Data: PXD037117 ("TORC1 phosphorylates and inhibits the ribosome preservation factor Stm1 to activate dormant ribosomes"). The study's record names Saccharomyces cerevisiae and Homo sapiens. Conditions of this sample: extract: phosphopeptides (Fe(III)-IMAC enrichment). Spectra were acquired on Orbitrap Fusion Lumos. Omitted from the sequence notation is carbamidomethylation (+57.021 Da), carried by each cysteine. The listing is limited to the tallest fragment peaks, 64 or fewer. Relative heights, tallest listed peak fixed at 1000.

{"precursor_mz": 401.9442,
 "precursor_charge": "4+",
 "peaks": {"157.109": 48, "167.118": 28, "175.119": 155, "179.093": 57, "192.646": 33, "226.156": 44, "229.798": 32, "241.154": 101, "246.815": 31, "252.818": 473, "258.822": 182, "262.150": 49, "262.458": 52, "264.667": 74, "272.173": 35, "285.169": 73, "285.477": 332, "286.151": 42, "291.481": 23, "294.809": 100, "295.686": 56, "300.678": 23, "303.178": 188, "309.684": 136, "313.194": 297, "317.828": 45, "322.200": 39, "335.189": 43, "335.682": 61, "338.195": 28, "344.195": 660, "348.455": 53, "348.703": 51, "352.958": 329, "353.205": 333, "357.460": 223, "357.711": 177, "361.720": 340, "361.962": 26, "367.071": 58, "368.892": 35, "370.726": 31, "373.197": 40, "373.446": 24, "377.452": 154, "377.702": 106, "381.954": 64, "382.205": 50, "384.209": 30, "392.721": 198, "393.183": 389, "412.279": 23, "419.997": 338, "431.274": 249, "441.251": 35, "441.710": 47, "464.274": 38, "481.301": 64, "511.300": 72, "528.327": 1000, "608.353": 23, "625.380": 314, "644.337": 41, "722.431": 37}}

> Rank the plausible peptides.
- RRVS(+79.97)HS(+79.97)PPPKQR (confidence 0.99)

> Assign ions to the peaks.
y4 = 528.327, b6-H3PO4^2+ = 393.183, y6^2+ = 361.720, y6-NH3^2+ = 353.205, y5 = 625.380, y5^2+ = 313.194, y3 = 431.274, y2 = 303.178, y1 = 175.119, precursor-H3PO4^4+ = 377.452, b5-H3PO4^2+ = 309.684, precursor-H3PO4^4+ M+1 = 377.702, b4-H3PO4^2+ = 241.154, y4^2+ = 264.667, y2-H2O = 285.169, y4-NH3 = 511.300, b4-H3PO4 = 481.301, b2^2+ = 157.109, b7-H3PO4^2+ = 441.710, internal PK = 226.156, y2-NH3 = 286.151, y6 = 722.431, b3 = 412.279, y5-NH3 = 608.353

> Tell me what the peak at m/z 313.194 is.
m/z 313.194 is assigned as y5^2+, that is, the last 5 residues (PPKQR), charge 2+.

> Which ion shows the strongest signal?
m/z 528.327 is y4: the last 4 residues (PKQR), charge 1+.

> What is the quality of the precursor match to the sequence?
Computed m/z 401.9447, giving -1.3 ppm error.

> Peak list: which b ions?
b2 and b3.